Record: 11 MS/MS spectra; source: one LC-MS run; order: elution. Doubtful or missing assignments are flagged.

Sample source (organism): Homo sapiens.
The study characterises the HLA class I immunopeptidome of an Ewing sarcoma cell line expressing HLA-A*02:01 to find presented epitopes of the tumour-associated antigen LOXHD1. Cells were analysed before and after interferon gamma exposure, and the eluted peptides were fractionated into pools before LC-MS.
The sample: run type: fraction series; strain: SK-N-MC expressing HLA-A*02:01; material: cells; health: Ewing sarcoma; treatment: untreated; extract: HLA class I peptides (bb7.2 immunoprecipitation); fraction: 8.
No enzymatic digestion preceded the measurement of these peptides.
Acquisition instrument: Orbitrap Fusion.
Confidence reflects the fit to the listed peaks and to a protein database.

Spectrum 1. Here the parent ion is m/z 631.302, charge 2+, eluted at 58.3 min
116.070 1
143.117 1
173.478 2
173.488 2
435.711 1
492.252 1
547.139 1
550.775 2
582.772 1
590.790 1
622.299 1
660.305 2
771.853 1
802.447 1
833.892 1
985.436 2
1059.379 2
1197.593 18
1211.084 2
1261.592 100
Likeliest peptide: no reliable match

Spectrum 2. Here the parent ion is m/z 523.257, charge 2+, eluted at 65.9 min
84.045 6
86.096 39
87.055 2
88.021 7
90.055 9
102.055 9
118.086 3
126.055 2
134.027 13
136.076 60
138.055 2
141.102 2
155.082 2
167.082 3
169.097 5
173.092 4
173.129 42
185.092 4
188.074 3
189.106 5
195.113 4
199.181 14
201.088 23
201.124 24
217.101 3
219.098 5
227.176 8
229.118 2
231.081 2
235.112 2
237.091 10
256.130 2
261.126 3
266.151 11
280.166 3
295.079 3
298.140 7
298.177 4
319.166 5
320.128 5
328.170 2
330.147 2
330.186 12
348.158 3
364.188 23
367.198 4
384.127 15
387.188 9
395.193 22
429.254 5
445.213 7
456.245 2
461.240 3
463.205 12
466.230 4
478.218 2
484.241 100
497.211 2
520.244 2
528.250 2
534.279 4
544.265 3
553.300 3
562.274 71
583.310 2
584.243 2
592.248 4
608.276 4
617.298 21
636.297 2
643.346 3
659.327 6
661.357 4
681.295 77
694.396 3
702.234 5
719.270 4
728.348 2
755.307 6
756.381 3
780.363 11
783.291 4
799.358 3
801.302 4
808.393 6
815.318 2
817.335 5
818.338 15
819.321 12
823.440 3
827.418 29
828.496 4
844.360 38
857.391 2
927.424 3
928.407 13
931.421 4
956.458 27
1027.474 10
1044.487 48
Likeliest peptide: unassigned

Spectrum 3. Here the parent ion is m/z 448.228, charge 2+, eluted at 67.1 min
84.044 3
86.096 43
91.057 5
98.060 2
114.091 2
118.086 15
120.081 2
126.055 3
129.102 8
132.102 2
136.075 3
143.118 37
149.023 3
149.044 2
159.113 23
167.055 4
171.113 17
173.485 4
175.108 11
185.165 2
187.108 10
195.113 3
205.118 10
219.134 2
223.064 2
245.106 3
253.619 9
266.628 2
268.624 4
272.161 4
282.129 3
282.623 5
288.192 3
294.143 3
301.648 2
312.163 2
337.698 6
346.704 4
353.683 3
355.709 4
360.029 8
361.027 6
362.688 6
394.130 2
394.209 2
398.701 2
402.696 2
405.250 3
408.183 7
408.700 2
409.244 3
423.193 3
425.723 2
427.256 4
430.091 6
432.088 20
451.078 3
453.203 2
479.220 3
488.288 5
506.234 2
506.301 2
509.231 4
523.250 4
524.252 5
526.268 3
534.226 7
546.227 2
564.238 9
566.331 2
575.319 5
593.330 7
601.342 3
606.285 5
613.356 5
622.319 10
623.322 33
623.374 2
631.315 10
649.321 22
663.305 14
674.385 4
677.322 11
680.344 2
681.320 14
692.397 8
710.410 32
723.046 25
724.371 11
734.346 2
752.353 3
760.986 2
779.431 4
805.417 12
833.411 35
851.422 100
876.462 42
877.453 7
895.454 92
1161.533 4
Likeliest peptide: not identified

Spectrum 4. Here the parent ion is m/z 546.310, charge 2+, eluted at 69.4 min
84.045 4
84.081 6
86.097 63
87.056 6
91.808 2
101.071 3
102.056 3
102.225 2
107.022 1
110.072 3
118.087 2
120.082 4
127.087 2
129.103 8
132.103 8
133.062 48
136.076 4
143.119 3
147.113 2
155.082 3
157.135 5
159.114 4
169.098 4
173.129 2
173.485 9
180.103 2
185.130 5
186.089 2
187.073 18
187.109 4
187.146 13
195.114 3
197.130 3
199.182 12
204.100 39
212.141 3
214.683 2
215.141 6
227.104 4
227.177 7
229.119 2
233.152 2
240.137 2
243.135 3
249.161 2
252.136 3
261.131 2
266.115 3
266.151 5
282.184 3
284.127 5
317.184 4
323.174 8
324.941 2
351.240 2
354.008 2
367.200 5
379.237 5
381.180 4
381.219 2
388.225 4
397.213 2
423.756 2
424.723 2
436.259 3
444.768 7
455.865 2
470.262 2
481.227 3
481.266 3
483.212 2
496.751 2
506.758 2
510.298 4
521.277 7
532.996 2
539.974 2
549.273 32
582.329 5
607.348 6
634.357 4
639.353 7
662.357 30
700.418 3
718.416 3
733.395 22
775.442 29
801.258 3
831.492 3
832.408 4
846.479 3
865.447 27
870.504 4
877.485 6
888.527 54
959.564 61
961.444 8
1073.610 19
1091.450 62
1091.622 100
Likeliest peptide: LLPEGPPAIAN
Confidence: 0.99
Elemental formula: C50H82N12O15 | Calculated monoisotopic mass: 1090.6023 Da | Cleavages seen: 8 of 10 | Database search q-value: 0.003 | Order not fixed by the main ion series: P3-E4
Assigned peaks: 84.045 = imm(E-H2O); 86.097 = imm(L/I); 87.056 = imm(N); 102.056 = imm(E); 127.087 = internal GP-CO; 133.062 = y1; 155.082 = internal GP; 157.135 = internal AI-CO; 169.098 = internal PA; 185.130 = internal AI; 186.089 = y2-H2O; 187.073 = y2-NH3; 195.114 = internal PP; 199.182 = a2; 204.100 = y2; 227.104 = internal PE; 227.177 = b2; 252.136 = internal GPP; 266.115 = internal PEG-H2O; 266.151 = internal PPA; 282.184 = internal PAI; 284.127 = internal PEG; 317.184 = y3; 323.174 = internal GPPA; 379.237 = internal PPAI; 381.180 = internal PEGP; 388.225 = y4; 397.213 = internal LPEG; 510.298 = b5; 549.273 = internal PEGPPA; 582.329 = y6; 607.348 = b6; 639.353 = y7; 775.442 = b8; 865.447 = y9; 888.527 = b9; 959.564 = b10; 1091.622 = p

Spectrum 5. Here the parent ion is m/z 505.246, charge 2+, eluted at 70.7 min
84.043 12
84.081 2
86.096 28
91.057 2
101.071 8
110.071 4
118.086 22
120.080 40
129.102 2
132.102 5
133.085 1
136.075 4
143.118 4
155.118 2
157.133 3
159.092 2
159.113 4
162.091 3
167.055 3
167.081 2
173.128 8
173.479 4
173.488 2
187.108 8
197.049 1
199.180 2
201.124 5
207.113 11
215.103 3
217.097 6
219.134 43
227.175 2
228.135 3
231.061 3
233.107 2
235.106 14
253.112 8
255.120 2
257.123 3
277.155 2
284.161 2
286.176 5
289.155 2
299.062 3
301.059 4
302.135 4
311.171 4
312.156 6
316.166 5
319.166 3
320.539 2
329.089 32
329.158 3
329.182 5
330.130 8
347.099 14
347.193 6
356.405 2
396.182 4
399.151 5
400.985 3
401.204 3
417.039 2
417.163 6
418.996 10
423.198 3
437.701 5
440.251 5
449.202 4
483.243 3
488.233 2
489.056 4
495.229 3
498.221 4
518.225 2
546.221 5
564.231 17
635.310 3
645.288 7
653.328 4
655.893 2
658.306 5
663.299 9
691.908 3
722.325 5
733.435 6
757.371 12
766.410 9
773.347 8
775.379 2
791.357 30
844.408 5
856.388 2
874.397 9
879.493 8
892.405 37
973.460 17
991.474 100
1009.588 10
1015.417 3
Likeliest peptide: FSVDDVQTV
Confidence: 0.98
Elemental formula: C44H68N10O17 | Calculated monoisotopic mass: 1008.4764 Da | Cleavages seen: 6 of 8 | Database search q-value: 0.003 | Order not fixed by the main ion series: F1-S2, V3-D4
Assigned peaks: 101.071 = imm(Q); 118.086 = y1; 120.080 = imm(F); 201.124 = y2-H2O; 207.113 = a2; 217.097 = b2-H2O; 219.134 = y2; 235.106 = b2; 302.135 = internal SVD; 316.166 = b3-H2O; 329.182 = y3-H2O; 330.130 = internal VDD; 347.193 = y3; 417.163 = internal SVDD; 449.202 = b4; 546.221 = b5-H2O; 564.231 = b5; 645.288 = b6-H2O; 658.306 = y6-H2O; 663.299 = b6; 757.371 = y7-H2O; 773.347 = b7-H2O; 775.379 = y7; 791.357 = b7; 844.408 = y8-H2O; 874.397 = b8-H2O; 892.405 = b8

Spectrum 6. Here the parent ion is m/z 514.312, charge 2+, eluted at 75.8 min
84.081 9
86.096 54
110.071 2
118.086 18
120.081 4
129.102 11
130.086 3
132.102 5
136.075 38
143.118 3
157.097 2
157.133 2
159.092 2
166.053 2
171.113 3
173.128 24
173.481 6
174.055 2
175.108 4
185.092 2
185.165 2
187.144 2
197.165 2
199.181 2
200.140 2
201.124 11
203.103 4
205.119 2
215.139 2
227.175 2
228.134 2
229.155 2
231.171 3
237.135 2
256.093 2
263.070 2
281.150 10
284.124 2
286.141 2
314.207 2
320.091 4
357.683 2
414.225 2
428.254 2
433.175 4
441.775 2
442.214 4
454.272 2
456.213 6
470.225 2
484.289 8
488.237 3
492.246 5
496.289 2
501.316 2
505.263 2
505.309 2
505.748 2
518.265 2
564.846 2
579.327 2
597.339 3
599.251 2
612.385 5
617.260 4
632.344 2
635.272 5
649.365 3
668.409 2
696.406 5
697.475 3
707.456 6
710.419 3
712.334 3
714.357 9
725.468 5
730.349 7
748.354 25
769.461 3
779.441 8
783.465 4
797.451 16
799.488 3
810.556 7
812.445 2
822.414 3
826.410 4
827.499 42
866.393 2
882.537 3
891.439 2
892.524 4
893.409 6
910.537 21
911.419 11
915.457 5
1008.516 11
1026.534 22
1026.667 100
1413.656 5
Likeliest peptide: SLPRLETLV
Confidence: 0.90
Elemental formula: C46H82N12O14 | Calculated monoisotopic mass: 1026.6073 Da | Cleavages seen: 4 of 8 | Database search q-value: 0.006 | Order not fixed by the main ion series: S1-L2, P3-E6
Assigned peaks: 86.096 = imm(L/I); 118.086 = y1; 173.128 = a2; 201.124 = b2; 231.171 = y2; 314.207 = y3-H2O; 496.289 = internal PRLE; 505.309 = p-H2O^2; 597.339 = internal PRLET; 668.409 = a6; 696.406 = b6; 710.419 = internal PRLETL; 769.461 = a7; 779.441 = b7-H2O; 797.451 = b7; 827.499 = y7; 882.537 = a8; 892.524 = b8-H2O; 910.537 = b8

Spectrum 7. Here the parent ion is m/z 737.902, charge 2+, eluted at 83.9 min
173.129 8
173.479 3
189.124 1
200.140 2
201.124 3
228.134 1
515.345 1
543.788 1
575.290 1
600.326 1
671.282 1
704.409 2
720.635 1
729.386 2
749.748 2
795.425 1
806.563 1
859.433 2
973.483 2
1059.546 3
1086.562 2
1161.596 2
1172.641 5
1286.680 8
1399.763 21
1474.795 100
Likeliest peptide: no peptide assigned

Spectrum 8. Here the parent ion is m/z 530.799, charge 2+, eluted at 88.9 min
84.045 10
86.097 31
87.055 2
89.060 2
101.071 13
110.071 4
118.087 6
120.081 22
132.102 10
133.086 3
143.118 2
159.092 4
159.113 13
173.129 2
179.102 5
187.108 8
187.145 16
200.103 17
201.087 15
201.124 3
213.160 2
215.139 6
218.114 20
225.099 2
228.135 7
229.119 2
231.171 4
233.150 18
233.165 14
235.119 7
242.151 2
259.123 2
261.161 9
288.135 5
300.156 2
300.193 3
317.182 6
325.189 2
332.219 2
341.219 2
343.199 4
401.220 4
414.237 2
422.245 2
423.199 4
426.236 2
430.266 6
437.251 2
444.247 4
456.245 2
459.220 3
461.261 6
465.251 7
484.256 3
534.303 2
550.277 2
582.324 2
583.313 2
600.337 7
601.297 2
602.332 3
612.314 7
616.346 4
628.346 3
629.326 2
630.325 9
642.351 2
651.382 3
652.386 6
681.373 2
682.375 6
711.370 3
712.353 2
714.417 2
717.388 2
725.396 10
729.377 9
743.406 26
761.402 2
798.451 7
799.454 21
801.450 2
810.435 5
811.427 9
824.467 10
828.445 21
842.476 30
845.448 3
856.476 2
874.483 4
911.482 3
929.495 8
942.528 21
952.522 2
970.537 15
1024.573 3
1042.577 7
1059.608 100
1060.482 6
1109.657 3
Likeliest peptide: SVLSNVEVTL
Confidence: 0.95
Elemental formula: C46H81N11O17 | Calculated monoisotopic mass: 1059.5812 Da | Cleavages seen: 6 of 9 | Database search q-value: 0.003 | Order not fixed by the main ion series: S1-V2, S4-V6
Assigned peaks: 84.045 = imm(E-H2O); 86.097 = imm(L/I); 87.055 = imm(N); 132.102 = y1; 159.113 = a2; 187.108 = b2; 215.139 = y2-H2O; 233.150 = y2; 300.193 = b3; 332.219 = y3; 414.237 = internal VLSN; 461.261 = y4; 582.324 = b6-H2O; 583.313 = b6-NH3; 600.337 = b6; 711.370 = b7-H2O; 712.353 = b7-NH3; 729.377 = b7; 761.402 = y7; 810.435 = b8-H2O; 811.427 = b8-NH3; 828.445 = b8; 856.476 = y8-H2O; 874.483 = y8; 911.482 = b9-H2O; 929.495 = b9

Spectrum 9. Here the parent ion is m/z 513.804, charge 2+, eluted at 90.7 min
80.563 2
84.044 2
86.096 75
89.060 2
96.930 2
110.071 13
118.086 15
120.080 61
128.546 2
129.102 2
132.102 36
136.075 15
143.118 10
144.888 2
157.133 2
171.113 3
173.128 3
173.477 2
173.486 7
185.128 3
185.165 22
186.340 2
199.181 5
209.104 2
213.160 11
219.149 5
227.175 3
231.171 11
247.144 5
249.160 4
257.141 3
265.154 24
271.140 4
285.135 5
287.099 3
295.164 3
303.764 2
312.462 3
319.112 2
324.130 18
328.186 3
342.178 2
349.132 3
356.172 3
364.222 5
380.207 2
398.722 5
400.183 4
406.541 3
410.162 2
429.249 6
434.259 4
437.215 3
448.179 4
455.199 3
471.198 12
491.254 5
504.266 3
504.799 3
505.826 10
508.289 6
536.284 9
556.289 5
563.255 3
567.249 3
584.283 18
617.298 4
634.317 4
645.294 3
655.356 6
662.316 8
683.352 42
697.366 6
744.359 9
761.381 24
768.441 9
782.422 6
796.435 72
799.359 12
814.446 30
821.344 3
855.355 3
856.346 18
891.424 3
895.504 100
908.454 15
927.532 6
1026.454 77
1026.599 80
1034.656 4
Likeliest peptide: VLDAHFLVL
Confidence: 0.95
Elemental formula: C50H79N11O12 | Calculated monoisotopic mass: 1025.5910 Da | Cleavages seen: 7 of 8 | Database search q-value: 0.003 | Order not fixed by the main ion series: A4-H5
Assigned peaks: 86.096 = imm(L/I); 110.071 = imm(H); 120.080 = imm(F); 132.102 = y1; 185.165 = a2; 209.104 = internal AH; 213.160 = b2; 231.171 = y2; 257.141 = internal HF-CO; 285.135 = internal HF; 324.130 = internal DAH; 328.186 = b3; 342.178 = b6^2; 356.172 = internal AHF; 398.722 = b7^2; 437.215 = internal LDAH; 471.198 = internal DAHF; 504.799 = p-H2O^2; 508.289 = a5; 536.284 = b5; 655.356 = a6; 683.352 = b6; 768.441 = a7; 796.435 = b7; 814.446 = y7; 895.504 = b8; 927.532 = y8; 1026.599 = p

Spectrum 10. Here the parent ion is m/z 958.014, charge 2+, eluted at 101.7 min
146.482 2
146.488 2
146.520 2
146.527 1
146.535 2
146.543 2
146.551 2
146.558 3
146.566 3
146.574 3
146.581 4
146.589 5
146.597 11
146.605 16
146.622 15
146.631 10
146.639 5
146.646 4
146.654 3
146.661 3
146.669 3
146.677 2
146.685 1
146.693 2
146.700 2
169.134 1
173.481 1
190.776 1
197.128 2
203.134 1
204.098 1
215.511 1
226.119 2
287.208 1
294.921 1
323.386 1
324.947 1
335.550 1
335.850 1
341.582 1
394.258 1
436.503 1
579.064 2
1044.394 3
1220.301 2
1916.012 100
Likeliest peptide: none found

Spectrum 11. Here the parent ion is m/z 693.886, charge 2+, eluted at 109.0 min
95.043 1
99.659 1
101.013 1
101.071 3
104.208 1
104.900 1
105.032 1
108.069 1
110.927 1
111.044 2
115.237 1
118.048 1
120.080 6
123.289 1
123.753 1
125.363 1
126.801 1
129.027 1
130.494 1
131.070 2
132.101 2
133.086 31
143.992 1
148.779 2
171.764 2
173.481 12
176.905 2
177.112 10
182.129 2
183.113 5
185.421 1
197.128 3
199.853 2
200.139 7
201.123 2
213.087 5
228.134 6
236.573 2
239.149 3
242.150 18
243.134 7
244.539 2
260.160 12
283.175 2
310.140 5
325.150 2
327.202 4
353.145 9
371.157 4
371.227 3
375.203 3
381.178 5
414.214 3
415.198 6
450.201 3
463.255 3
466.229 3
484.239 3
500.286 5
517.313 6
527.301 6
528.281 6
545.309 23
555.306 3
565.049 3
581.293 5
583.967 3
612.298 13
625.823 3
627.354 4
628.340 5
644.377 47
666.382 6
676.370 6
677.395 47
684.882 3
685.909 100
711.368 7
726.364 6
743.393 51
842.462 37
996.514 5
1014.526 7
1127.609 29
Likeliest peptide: QVFGIVPDGTLQL
Confidence: 0.98
Elemental formula: C64H103N15O19 | Calculated monoisotopic mass: 1385.7555 Da | Cleavages seen: 7 of 12 | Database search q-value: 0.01 | Order not fixed by the main ion series: Q1-V2, G4-I5, P7-T10
Assigned peaks: 101.071 = a1; 120.080 = imm(F); 132.101 = y1; 197.128 = internal VP; 200.139 = a2; 213.087 = internal PD; 228.134 = b2; 242.150 = y2-H2O; 243.134 = y2-NH3; 260.160 = y2; 371.157 = internal PDGT; 375.203 = b3; 414.214 = b4-H2O; 415.198 = b4-NH3; 484.239 = internal PDGTL; 517.313 = a5; 527.301 = b5-H2O; 528.281 = b5-NH3; 545.309 = b5; 612.298 = internal PDGTLQ; 627.354 = b6-NH3; 644.377 = b6; 684.882 = p-H2O^2; 726.364 = y7-NH3; 743.393 = y7; 842.462 = y8; 996.514 = b10-H2O; 1014.526 = b10; 1127.609 = b11